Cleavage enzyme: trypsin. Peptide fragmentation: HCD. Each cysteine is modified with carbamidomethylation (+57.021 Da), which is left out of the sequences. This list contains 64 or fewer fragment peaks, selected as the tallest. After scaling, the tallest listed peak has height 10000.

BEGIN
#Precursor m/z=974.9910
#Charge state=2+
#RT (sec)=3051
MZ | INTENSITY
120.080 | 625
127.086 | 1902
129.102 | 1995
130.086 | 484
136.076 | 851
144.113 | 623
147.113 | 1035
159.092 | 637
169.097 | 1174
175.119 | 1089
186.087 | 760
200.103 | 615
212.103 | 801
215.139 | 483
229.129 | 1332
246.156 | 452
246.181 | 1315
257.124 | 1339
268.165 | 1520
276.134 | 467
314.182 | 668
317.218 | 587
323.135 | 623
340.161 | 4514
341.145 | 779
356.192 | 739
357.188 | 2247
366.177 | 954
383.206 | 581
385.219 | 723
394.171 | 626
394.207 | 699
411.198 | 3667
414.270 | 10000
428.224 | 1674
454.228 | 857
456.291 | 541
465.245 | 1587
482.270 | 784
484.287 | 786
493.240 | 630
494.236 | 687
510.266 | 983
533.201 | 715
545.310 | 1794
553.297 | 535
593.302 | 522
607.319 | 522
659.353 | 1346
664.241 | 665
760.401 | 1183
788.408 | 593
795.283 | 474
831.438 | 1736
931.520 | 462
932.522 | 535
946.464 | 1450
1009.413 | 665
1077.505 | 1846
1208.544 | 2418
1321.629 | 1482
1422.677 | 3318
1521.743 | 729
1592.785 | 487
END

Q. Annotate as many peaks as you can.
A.
- 147.113: y1 +K
- 246.181: y2 +V
- 317.218: y3 +A
- 414.270: y4 +P
- 545.310: y5 +M
- 659.353: y6 +N
- 760.401: y7 +T
- 831.438: y8 +A
- 946.464: y9 +D
- 1077.505: y10 +M
- 1208.544: y11 +M
- 1321.629: y12 +L
- 1422.677: y13 +T
- 1521.743: y14 +V
- 1592.785: y15 +A
- 229.129: b2 +[Carbamyl]-KG
- 357.188: b3 +Q
- 428.224: b4 +A
- 129.102: y1-H2O
- 130.086: y1-NH3
- 212.103: b2-NH3
- 340.161: b3-NH3
- 411.198: b4-NH3
- 510.266: b5-NH3
- 144.113: a1
- 169.097: internal-PA
- 186.087: internal-GQ
- 200.103: internal-QA
- 215.139: internal-TL
- 257.124: internal-GQA
- 268.165: internal-PAV
- 356.192: internal-GQAV

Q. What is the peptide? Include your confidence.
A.
* [Carbamyl]-KGQAVTLMMDATNMPAVK (confidence 0.98)

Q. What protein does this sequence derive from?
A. Squalene synthase (FDFT1, P37268), residues 318 to 335.